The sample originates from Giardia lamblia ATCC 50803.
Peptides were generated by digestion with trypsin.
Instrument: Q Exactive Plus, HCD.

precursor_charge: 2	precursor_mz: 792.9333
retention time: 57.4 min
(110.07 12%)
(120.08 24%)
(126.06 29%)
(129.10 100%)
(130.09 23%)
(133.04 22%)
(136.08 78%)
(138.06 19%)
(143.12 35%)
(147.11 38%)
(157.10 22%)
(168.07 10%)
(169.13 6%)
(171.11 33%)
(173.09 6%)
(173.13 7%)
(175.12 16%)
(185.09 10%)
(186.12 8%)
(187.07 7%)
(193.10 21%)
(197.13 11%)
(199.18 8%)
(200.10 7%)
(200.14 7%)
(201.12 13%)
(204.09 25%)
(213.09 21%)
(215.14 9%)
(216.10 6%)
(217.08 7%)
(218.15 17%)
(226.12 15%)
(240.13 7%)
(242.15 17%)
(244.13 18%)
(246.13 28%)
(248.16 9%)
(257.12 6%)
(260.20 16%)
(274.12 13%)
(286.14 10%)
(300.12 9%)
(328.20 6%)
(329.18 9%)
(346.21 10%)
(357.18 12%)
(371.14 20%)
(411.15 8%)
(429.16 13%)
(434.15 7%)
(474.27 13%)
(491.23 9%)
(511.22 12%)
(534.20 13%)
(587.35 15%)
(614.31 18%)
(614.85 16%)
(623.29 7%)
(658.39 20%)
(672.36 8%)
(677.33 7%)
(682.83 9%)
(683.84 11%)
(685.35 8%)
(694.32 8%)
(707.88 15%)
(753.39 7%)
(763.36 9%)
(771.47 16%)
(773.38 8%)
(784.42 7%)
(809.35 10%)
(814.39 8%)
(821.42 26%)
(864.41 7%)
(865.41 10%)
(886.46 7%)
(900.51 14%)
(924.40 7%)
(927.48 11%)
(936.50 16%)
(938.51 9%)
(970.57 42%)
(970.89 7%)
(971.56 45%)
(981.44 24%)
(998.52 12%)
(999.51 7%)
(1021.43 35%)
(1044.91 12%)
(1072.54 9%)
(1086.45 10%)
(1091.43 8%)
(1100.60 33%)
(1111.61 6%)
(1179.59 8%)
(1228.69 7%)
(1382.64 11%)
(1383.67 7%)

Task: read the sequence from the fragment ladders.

Converting the precursor at m/z 792.9333 (2+) to neutral mass gives 1583.852 Da.

Reading from the C-terminal end, the y series starts at water plus a proton (19.018):
y1 147.11: +128.09 = K
y2 218.15: +71.04 = A
y3 346.21: +128.06 = Q
y4 474.27: +128.06 = Q
y5 587.35: +113.08 = L/I
y6 658.39: +71.04 = A
y7 771.47: +113.08 = L/I
y8 900.51: +129.04 = E
y9 971.56: +71.05 = A
y10 1100.60: +129.04 = E
y11 1228.69: +128.09 = K
Remaining mass between the last y ion and MH+: 356.17 = a gap of unknown composition

b ladder from the N-terminus, baseline proton = 1.007:
b2 171.11: +170.10 = a gap (could be A + V, or G + L/I, in either order)
b3 242.15: +71.04 = A
b4 357.18: +115.03 = D
b6 614.31: +257.13 = a gap (could be A + W, or E + K, or R + T, in either order)
b7 685.35: +71.04 = A
b8 814.39: +129.04 = E
b9 927.48: +113.09 = L/I
b10 998.52: +71.04 = A
b11 1111.61: +113.09 = L/I

These singly charged ions give only part of the sequence: <170.10>ADKEAELALQQAK. L = Leu or Ile.

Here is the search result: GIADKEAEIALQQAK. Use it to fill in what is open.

170.10 Da is GI, whose residues add up to 170.106.
The whole peptide comes to 1583.852 Da, against 1583.852 measured.

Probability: 99%
Matched peaks: y1 +K 147.11 | y2 +A 218.15 | y3 +Q 346.21 | y4 +Q 474.27 | y5 +L 587.35 | y6 +A 658.39 | y7 +I 771.47 | y8 +E 900.51 | y9 +A 971.56 | y10 +E 1100.60 | y11 +K 1228.69 | y11++ 614.85 | y12++ +D 672.36 | y13++ +A 707.88 | b2 +GI 171.11 | b3 +A 242.15 | b4 +D 357.18 | b6 +KE 614.31 | b7 +A 685.35 | b8 +E 814.39 | b9 +I 927.48 | b10 +A 998.52 | b11 +L 1111.61 | y1-H2O 129.10 | y1-NH3 130.09 | y2-H2O 200.14 | y2-NH3 201.12 | y3-H2O 328.20 | y3-NH3 329.18 | a2 143.12 | prec-NH3++ 784.42